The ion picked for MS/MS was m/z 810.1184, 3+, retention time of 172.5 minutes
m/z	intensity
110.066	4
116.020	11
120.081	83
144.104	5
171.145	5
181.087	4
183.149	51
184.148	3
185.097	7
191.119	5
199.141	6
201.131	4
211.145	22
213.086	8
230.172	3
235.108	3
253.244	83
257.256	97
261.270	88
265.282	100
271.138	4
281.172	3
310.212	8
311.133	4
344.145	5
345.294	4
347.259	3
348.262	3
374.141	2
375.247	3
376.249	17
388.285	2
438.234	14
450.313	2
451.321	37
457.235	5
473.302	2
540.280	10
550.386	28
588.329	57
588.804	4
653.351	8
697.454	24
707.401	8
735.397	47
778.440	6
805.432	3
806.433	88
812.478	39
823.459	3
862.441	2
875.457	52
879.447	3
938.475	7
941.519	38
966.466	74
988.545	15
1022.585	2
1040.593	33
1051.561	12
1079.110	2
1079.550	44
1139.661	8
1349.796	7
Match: [TMTpro]-APDFAC[Carbamidomethyl]LPLVVEDFVK[TMTpro] (99%)
PTMs: a TMTpro tag on the N-terminus, carbamidomethylation on C6 and a TMTpro tag on K16
Elemental formula: C101[13C]14H180N20[15N]4O30S
Precursor mass error: -1.5 ppm
Cleavages seen: 14 of 15
Measured neutral mass: 2427.333 Da
Residues the ladder does not order: P8-L9
Interpreted peaks: 120.081 is imm. F | 183.149 is internal LP-CO | 211.145 is internal LP | 213.086 is internal PD | 310.212 is internal PLV | 344.145 is internal VED | 376.249 is b1 | 451.321 is y1 | 473.302 is b2 | 550.386 is y2 | 588.329 is b3 | 653.351 is internal PLVVED | 697.454 is y3 | 707.401 is a4 | 735.397 is b4 | 778.440 is a5 | 806.433 is b5 | 812.478 is y4 | 938.475 is a6 | 941.519 is y5 | 966.466 is b6 | 1022.585 is y6-H2O | 1040.593 is y6 | 1079.550 is b7 | 1139.661 is y7 | 1349.796 is y9

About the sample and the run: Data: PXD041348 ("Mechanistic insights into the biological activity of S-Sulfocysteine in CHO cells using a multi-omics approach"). organism=Cricetulus griseus. Sample details: run type: fraction series; strain: CHO-K1 GS; material: cells; extract: tryptic peptides, high pH reversed-phase fraction; fraction: fraction 3. The protease here was trypsin. Data acquired on timsTOF Pro.